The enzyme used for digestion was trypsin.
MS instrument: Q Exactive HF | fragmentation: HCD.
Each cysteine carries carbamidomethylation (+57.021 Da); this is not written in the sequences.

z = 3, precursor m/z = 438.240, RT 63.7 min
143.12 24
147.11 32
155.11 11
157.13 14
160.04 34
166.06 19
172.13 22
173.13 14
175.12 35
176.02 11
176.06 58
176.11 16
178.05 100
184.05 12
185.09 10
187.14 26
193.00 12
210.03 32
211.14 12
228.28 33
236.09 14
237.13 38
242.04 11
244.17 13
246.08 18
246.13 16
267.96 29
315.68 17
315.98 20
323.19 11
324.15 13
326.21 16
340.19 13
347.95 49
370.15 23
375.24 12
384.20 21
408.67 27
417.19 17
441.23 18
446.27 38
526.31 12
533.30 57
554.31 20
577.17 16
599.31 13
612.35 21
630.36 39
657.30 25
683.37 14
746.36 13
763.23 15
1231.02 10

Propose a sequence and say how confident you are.
VHFGLEPSASIR
Estimated confidence: very strong

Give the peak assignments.
| m/z | ion |
|---|---|
| 175.12 | y1+ |
| 237.13 | b2+ |
| 315.68 | y6++ |
| 375.24 | y3+ |
| 384.20 | b3+ |
| 441.23 | b4+ |
| 446.27 | y4+ |
| 526.31 | a5+ |
| 533.30 | y5+ |
| 554.31 | b5+ |
| 612.35 | y6-H2O+ |
| 630.36 | y6+ |